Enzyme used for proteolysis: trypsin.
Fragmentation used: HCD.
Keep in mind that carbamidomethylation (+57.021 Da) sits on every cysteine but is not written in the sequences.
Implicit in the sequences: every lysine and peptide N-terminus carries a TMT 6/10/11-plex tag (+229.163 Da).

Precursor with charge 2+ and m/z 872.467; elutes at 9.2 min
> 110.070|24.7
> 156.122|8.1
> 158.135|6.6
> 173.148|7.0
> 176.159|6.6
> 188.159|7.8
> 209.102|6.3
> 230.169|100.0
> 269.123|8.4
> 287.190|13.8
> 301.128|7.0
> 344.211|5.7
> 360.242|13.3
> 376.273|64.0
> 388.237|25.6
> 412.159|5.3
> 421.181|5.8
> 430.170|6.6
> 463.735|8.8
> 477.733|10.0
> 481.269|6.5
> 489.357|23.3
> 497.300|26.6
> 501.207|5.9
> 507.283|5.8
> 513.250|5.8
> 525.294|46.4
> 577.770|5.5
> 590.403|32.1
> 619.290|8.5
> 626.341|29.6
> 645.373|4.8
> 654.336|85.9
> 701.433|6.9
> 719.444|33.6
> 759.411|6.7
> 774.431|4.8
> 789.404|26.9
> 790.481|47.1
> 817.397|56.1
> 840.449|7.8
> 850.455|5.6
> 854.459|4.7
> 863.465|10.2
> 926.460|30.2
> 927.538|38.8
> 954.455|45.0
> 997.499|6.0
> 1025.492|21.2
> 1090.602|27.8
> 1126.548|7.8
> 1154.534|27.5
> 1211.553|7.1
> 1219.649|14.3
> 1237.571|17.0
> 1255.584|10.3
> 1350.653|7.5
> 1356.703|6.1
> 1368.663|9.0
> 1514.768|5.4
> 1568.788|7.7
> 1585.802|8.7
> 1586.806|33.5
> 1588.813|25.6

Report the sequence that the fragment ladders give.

The precursor appears at m/z 872.467 with charge 2+; its neutral mass is 1742.919 Da.

y fragments, read from the C-terminus, starting with one water and one proton (19.018):
y1 376.273: +357.255 = K(+229.16)
y2 489.357: +113.084 = L/I
y3 590.403: +101.046 = T
y4 719.444: +129.041 = E
y5 790.481: +71.037 = A
y6 927.538: +137.057 = H
y7 1090.602: +163.064 = Y
y8 1219.649: +129.047 = E
y9 1356.703: +137.054 = H
Gap from the last y ion to MH+: 387.22 = a gap, perhaps A + S, or G + T, after taking off the terminal +229.16

b-ion ladder, read starting at the N-terminus, from a single proton (1.007):
b1 287.190: +286.183 = G with the terminal +229.16
b2 388.237: +101.047 = T
b3 525.294: +137.057 = H
b4 654.336: +129.042 = E
b5 817.397: +163.061 = Y
b6 954.455: +137.058 = H
b7 1025.492: +71.037 = A
b8 1154.534: +129.042 = E
b9 1255.584: +101.050 = T
b10 1368.663: +113.079 = L/I
Remainder from the last b ion to MH+ minus water: 357.25 = K(+229.16)

Calculated mass 1742.936 Da; matched peptide GTHEYHAETIK. The masses do not tell L from I, so that choice is not read from the ladders.

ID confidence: 0.99
Assigned peaks: 110.070 [immonium H], 209.102 [internal HA], 230.169 [intact tag], 287.190 [b1], 301.128 [internal YH], 360.242 [a2], 376.273 [y1], 388.237 [b2], 412.159 [internal HEY-H2O], 430.170 [internal HEY], 477.733 [b6 2+], 489.357 [y2], 497.300 [a3], 501.207 [internal EYHA], 507.283 [b3-H2O], 513.250 [b7 2+], 525.294 [b3], 577.770 [b8 2+], 590.403 [y3], 619.290 [b9-H2O 2+], 626.341 [a4], 654.336 [b4], 701.433 [y4-H2O], 719.444 [y4], 789.404 [a5], 790.481 [y5], 817.397 [b5], 863.465 [prec-H2O 2+], 926.460 [a6], 927.538 [y6], 954.455 [b6], 997.499 [a7], 1025.492 [b7], 1090.602 [y7], 1154.534 [b8], 1219.649 [y8], 1237.571 [b9-H2O], 1255.584 [b9], 1350.653 [b10-H2O], 1356.703 [y9], 1368.663 [b10]